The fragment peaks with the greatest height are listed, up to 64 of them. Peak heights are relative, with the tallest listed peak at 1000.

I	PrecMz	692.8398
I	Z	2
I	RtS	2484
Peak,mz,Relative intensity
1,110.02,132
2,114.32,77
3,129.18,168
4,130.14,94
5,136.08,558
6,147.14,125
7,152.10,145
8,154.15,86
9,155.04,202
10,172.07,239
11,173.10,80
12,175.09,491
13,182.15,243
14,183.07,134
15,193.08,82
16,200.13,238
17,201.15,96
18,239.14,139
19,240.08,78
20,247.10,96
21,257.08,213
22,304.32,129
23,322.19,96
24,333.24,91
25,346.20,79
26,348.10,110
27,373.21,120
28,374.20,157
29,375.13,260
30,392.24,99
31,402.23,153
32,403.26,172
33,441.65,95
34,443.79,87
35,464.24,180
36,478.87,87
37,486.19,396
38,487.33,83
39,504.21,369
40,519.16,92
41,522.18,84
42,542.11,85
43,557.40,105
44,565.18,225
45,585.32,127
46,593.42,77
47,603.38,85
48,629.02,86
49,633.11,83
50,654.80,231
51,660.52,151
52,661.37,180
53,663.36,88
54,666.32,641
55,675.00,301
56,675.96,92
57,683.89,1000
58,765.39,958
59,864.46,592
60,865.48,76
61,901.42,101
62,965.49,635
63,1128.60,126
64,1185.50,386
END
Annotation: y1 +R at 175.09, y4 +SSD at 464.24, y5 +T at 565.18, y6 +T at 666.32, y7 +V at 765.39, y8 +V at 864.46, y9 +T at 965.49, y10 +Y at 1128.60, y11 +G at 1185.50, y11++ at 593.42, y12++ +A at 629.02, b2 +QA at 200.13, b3 +G at 257.08, b2-H2O at 182.15, b3-H2O at 239.14, b4-H2O at 402.23, b4-NH3 at 403.26, b5-NH3 at 504.21, b6-NH3 at 603.38, a2 at 172.07, a4 at 392.24, precursor-H2O++ at 683.89, imm(Y) at 136.08, y8 isotope at 865.48
Top candidate: QAGYTVVTTSSDR
Assignment confidence: confident, 99%
Mods: none
Chemical formula: C57H93N17O23
Calculated mass: 1383.6630 Da
Error: +1.5 ppm
Intensity explained: 61%
Backbone bonds with an ion: 10 of 12
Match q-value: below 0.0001
Order taken from the database: S10-D12

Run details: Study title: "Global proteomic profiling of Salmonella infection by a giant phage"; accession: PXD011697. Origin (species): Salmonella phage SPN3US. Conditions of this sample: material: cells; medium: M9CA medium with glucose. Protease used: trypsin. Spectrometer: Orbitrap Fusion Lumos. The fragment scans are low resolution (about ±0.5 m/z).